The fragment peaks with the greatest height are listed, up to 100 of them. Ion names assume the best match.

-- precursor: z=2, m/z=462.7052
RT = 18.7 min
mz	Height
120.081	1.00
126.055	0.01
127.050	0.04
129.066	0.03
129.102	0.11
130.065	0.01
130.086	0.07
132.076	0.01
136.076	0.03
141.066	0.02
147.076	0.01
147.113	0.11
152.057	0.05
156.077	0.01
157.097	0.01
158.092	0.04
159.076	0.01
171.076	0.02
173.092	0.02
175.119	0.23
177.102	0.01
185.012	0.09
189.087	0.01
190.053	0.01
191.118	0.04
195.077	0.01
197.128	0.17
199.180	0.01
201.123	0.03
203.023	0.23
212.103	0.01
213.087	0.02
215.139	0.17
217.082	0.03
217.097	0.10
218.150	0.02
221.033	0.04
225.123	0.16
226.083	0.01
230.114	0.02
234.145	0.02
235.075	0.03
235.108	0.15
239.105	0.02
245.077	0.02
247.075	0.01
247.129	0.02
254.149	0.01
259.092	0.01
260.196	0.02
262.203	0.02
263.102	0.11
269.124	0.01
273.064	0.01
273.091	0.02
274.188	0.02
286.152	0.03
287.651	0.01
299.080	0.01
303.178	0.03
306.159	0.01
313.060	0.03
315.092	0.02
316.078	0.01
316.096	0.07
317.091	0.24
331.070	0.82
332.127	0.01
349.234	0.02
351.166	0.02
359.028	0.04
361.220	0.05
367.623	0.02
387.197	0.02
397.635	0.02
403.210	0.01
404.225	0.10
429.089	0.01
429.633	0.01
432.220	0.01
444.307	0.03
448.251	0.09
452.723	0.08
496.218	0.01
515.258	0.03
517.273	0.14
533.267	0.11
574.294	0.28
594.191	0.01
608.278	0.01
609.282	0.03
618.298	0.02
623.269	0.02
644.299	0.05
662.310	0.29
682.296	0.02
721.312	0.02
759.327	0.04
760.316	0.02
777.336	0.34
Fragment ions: y1 +R = 175.119; y2 +Q = 303.178; y3 +T = 404.225; y4 +E = 533.267; y5 +E = 662.310; y6 +D = 777.336; b2 +FD = 263.102; y1-NH3 = 158.092; y2-NH3 = 286.152; y3-NH3 = 387.197; y4-H2O = 515.258; y5-H2O = 644.299; y6-H2O = 759.327; y6-NH3 = 760.316; a2 = 235.108; imm F = 120.081
Sequences that fit:
- FDEETQR - 99%
Mass error: -2.8 ppm
Order not shown by the fragments: none

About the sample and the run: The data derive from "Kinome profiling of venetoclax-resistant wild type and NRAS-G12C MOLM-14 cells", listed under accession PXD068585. Species: Homo sapiens. Sample details: strain: MOLM-14; material: cells; genotype: NRAS G12C; extract: multiplexed kinase inhibitor bead enrichment. Proteolysis was carried out with trypsin. The spectra come from Q Exactive HF, and fragmentation was by HCD.